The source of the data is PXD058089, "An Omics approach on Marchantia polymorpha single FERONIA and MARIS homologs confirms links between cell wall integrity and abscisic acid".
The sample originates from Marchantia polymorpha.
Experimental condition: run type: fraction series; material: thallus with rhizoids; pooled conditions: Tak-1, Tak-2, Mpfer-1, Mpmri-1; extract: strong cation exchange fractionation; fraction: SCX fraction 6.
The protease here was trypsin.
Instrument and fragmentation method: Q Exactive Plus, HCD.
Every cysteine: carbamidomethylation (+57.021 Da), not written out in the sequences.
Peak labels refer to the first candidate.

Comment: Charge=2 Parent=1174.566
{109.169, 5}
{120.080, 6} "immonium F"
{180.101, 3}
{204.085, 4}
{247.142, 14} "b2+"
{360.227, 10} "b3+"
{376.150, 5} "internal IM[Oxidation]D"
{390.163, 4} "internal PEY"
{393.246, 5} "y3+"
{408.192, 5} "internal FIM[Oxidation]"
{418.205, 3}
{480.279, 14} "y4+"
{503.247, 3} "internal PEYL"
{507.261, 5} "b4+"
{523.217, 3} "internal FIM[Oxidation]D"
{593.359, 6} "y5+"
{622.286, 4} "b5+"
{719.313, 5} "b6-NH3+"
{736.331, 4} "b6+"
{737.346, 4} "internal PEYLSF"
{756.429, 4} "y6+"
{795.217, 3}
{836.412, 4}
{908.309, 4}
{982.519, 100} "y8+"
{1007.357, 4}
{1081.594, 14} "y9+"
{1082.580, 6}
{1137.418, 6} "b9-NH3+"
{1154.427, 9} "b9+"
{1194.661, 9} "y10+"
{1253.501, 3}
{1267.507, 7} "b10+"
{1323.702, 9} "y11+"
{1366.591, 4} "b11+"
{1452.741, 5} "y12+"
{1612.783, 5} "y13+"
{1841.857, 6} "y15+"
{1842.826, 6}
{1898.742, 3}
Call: VFIM[Oxidation]DNCEELVPEYLSFVK
Match confidence: firm, 99%
Not ruled out: none found
Modifications: oxidation on M4 | Theoretical neutral mass: 2347.1116 Da | Bond coverage: 14 of 18